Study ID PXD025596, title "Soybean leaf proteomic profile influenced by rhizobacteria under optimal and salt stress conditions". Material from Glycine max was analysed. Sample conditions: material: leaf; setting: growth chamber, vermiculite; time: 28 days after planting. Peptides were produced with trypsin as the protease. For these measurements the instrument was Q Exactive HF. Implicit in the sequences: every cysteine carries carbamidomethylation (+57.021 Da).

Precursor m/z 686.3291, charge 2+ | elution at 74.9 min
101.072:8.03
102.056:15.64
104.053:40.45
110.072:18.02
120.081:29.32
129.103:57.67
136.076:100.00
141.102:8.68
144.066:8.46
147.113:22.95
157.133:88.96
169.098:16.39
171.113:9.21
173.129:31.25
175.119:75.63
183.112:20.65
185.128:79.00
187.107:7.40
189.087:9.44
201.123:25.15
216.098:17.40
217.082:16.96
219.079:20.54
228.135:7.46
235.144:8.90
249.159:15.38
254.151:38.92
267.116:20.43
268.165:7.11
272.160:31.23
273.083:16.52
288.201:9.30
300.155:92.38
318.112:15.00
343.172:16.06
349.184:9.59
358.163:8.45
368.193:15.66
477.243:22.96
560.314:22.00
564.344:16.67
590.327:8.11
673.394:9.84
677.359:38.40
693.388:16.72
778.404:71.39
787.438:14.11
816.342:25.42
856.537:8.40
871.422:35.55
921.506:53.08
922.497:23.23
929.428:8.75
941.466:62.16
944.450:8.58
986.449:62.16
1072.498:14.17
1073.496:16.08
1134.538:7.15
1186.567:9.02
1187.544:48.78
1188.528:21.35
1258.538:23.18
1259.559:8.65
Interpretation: IADMYTSLQSSR
Posterior probability: 0.99
Molecular formula: C57H94N16O21S; Calculated monoisotopic mass: 1370.6500 Da; Explained intensity: 55%; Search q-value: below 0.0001; Organism: Glycine max; Neutral mass: 1370.644 Da; Stretches of unproven order: I1-A2
Fragment assignments: 175.12 y1 +R, 349.18 y3 +SS, 477.24 y4 +Q, 590.33 y5 +L, 677.36 y6 +S, 778.40 y7 +T, 941.47 y8 +Y, 1072.50 y9 +M, 1187.54 y10 +D, 185.13 b2 +IA, 300.16 b3 +D, 157.13 a2, 272.16 a3, 173.13 internal-SL-CO, 183.11 internal-SL-H2O, 189.09 internal-TS, 201.12 internal-SL, 216.10 internal-QS, 318.11 internal-ADM, 101.07 imm Q, 104.05 imm M, 136.08 imm Y, 1073.50 y9 M+1